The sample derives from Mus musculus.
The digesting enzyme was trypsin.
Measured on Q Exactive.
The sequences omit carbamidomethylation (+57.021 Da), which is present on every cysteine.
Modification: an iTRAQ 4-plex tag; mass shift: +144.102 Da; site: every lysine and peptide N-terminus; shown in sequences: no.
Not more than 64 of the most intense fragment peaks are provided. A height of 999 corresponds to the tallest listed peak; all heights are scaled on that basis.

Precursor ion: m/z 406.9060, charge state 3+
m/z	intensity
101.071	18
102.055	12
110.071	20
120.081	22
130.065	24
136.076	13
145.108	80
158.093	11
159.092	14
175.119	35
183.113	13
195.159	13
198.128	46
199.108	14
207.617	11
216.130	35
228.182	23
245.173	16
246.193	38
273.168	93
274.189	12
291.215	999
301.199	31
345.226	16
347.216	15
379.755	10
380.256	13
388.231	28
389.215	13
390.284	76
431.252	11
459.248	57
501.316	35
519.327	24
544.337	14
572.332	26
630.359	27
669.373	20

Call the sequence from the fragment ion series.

The neutral mass calculated from the precursor m/z 406.9060 and charge 3+ is 1217.696 Da.

In the y series, reading runs from the C-terminus and begins at water plus a proton (19.018):
y1 291.215: +272.197 = K(+144.10)
y2 390.284: +99.069 = V
y3 519.327: +129.043 = E
Spacing between the final y ion and MH+: 699.38 = residues left unassigned

b series, N-terminal end first, starting from the mass of a proton (1.007):
b1 273.168: +272.161 = Q with the terminal +144.10
b2 459.248: +186.080 = W
b3 572.332: +113.084 = L/I

Given the precursor mass, the b ion at 572.332 and the y ion at 519.327 break bonds that are 128.05 apart: Q

The spectrum is assigned to QWLQEVK, calculated mass 1217.701 Da. Note that the steps do not separate L from I.

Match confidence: high, 99%
Marked peaks: 101.07 (immonium Q); 102.06 (immonium E); 145.11 (tag ion); 159.09 (immonium W); 245.17 (a1); 273.17 (b1); 274.19 (y1-NH3); 291.22 (y1); 390.28 (y2); 431.25 (a2); 459.25 (b2); 501.32 (y3-H2O); 519.33 (y3); 544.34 (a3); 572.33 (b3); 630.36 (y4-NH3)